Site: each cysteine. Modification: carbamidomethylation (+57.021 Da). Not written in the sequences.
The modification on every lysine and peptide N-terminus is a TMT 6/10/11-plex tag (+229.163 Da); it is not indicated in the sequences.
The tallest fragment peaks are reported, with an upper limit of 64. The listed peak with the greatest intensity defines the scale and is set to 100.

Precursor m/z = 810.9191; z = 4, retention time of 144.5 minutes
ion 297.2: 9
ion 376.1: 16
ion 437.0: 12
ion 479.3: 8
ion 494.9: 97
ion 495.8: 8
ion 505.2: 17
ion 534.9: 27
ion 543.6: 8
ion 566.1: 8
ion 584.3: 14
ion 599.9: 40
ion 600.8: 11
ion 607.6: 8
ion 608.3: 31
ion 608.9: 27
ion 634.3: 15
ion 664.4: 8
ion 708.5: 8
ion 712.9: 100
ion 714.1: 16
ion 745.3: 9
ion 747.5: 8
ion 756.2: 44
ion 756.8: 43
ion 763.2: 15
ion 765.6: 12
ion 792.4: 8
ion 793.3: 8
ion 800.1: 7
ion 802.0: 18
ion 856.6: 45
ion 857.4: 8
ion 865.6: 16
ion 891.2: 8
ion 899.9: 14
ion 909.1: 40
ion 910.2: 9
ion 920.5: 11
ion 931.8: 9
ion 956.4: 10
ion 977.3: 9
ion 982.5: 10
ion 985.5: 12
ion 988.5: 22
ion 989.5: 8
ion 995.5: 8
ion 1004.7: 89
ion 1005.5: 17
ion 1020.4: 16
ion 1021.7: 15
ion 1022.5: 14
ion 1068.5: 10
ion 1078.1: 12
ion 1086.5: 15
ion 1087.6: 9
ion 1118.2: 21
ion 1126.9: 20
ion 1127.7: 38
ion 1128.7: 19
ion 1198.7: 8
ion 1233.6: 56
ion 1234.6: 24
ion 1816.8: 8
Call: EPEEGTLTFPAQSLSPEPLPQEEEK (prob. 0.99)
Theoretical neutral mass: 3239.6491 Da
Mass error: -0.6 ppm
Intensity explained: 66%
Backbone bonds with an ion: 16 of 24
Taxon: Homo sapiens
Observed mass: 3239.647 Da
Peak assignments:
ion 297.2: 9 [unassigned]
ion 376.1: 16 [y1]
ion 437.0: 12 [unassigned]
ion 479.3: 8 [unassigned]
ion 494.9: 97 [y6^2+]
ion 495.8: 8 [unassigned]
ion 505.2: 17 [y2]
ion 534.9: 27 [unassigned]
ion 543.6: 8 [unassigned]
ion 566.1: 8 [unassigned]
ion 584.3: 14 [unassigned]
ion 599.9: 40 [y8^2+]
ion 600.8: 11 [unassigned]
ion 607.6: 8 [unassigned]
ion 608.3: 31 [unassigned]
ion 608.9: 27 [unassigned]
ion 634.3: 15 [y3]
ion 664.4: 8 [y9^2+]
ion 708.5: 8 [unassigned]
ion 712.9: 100 [y10^2+]
ion 714.1: 16 [unassigned]
ion 745.3: 9 [y4-H2O]
ion 747.5: 8 [unassigned]
ion 756.2: 44 [b12-H2O^2+ or y11^2+]
ion 756.8: 43 [unassigned]
ion 763.2: 15 [y4]
ion 765.6: 12 [b12^2+]
ion 792.4: 8 [unassigned]
ion 793.3: 8 [unassigned]
ion 800.1: 7 [b13-H2O^2+]
ion 802.0: 18 [unassigned]
ion 856.6: 45 [y13^2+]
ion 857.4: 8 [unassigned]
ion 865.6: 16 [b14^2+]
ion 891.2: 8 [y5]
ion 899.9: 14 [b15-H2O^2+]
ion 909.1: 40 [b15^2+]
ion 910.2: 9 [unassigned]
ion 920.5: 11 [y14^2+]
ion 931.8: 9 [unassigned]
ion 956.4: 10 [y15^2+]
ion 977.3: 9 [unassigned]
ion 982.5: 10 [unassigned]
ion 985.5: 12 [b7]
ion 988.5: 22 [y6]
ion 989.5: 8 [y6 13C]
ion 995.5: 8 [y16-H2O^2+]
ion 1004.7: 89 [y16^2+]
ion 1005.5: 17 [unassigned]
ion 1020.4: 16 [unassigned]
ion 1021.7: 15 [unassigned]
ion 1022.5: 14 [unassigned]
ion 1068.5: 10 [b8-H2O]
ion 1078.1: 12 [y17^2+]
ion 1086.5: 15 [b8]
ion 1087.6: 9 [b8 13C]
ion 1118.2: 21 [b19-H2O^2+]
ion 1126.9: 20 [b19^2+]
ion 1127.7: 38 [unassigned]
ion 1128.7: 19 [unassigned]
ion 1198.7: 8 [y8]
ion 1233.6: 56 [b9]
ion 1234.6: 24 [b9 13C]
ion 1816.8: 8 [b15]

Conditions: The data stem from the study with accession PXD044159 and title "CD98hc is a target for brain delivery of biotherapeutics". The analysed material came from Homo sapiens. Brain capillaries lysed in DDM buffer, sonicated, reduced/alkylated, TCA-precipitated, LysC/trypsin digested, TMT 10-plex labelled, pooled, high-pH reversed-phase fractionated into 8 fractions; LC-MS2/MS3 on Orbitrap Fusion. Protease: trypsin. The measurements used Orbitrap Fusion as the mass spectrometer and CID for fragmentation. Fragment tolerance: 0.5 m/z.